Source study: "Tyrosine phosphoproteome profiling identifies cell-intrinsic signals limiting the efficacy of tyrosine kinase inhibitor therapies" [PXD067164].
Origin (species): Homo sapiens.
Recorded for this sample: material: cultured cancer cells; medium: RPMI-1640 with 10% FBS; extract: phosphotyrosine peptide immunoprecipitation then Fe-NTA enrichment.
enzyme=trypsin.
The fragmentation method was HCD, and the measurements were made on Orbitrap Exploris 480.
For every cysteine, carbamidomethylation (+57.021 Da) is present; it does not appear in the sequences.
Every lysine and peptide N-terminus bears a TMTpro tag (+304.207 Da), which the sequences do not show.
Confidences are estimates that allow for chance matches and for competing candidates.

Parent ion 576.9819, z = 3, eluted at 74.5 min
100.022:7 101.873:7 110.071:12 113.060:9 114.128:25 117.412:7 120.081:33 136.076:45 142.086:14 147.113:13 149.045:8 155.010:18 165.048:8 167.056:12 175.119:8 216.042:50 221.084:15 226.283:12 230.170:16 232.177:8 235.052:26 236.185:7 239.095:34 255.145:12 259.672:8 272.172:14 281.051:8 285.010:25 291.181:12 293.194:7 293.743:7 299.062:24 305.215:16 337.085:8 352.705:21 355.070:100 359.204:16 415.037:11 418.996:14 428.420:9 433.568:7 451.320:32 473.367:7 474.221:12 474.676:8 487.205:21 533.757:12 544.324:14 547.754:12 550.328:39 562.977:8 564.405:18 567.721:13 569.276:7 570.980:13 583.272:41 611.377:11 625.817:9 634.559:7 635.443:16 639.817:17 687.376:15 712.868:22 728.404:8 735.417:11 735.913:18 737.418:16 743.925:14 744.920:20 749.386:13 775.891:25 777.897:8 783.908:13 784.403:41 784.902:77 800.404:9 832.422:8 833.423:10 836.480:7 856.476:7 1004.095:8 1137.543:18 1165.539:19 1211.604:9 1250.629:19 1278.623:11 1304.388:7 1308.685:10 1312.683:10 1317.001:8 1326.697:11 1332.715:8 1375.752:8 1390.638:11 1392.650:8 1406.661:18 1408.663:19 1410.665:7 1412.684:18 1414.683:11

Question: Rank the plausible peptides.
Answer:
1. GRGEY(+79.97)FAIK, probability 98%

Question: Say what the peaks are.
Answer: y1 at 451.320 | y2 at 564.405 | y3 at 635.443 | y7 at 1211.604 | b2^2 at 259.672 | b4^2 at 352.705 | b5^2 at 474.221 | b6^2 at 547.754 | b7 at 1165.539 | b7^2 at 583.272 | b8 at 1278.623 | b8^2 at 639.817 | b4-17 at 687.376 | a7 at 1137.543 | a8 at 1250.629 | precursor-98^3 at 544.324 | precursor-18^3 at 570.980 | F immonium at 120.081 | Y immonium at 136.076 | Y(ph) immonium at 216.042 | intact tag at 305.215

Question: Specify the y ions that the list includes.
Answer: y1, y2, y3 and y7.

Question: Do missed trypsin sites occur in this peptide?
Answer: It contains 1, located after R2.

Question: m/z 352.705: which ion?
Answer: m/z 352.705: b4^2, the first 4 residues (GRGE), charge 2+.

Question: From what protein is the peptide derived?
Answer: Protein kinase C delta type (PRKCD, Q05655), residues 370 to 378.